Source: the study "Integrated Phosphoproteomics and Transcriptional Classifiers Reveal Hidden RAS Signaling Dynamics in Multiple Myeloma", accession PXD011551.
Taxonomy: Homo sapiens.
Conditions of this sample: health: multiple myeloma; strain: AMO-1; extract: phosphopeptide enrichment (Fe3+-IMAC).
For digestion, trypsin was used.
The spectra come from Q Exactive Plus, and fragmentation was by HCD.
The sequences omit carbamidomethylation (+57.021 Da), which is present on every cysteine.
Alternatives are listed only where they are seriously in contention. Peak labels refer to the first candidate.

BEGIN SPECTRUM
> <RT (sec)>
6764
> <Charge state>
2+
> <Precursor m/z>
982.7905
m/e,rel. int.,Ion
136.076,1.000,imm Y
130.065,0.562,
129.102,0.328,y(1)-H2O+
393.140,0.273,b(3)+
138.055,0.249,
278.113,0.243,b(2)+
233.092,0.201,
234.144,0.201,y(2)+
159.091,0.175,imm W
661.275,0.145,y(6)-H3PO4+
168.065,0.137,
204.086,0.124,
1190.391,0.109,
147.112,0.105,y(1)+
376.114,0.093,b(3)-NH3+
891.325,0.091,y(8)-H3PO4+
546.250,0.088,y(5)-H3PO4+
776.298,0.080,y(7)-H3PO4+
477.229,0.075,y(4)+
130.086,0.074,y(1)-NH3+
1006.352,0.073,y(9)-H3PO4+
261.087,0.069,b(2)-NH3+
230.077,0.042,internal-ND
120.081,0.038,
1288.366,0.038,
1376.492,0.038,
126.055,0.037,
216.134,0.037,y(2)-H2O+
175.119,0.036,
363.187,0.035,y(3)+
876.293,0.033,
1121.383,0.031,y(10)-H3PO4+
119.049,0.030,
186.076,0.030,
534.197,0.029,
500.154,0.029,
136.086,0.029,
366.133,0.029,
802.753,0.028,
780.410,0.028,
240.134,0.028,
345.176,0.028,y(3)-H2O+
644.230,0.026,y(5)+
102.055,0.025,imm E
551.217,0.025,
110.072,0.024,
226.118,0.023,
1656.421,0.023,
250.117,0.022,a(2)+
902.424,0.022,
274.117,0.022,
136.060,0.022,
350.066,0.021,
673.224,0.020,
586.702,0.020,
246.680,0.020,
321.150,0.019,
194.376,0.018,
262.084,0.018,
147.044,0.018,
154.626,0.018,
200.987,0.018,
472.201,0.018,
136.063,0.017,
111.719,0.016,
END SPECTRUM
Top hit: YNDWS(ph)DDDDDS(ph)NESK
Reliability: very strong
Mods: phosphorylation on S5 and phosphorylation on S11
Chemical formula: C72H99N19O42P2
Theoretical neutral mass: 1963.5670 Da
Protein: Armadillo repeat-containing X-linked protein 3 (ARMCX3, Q9UH62)
Organism: Homo sapiens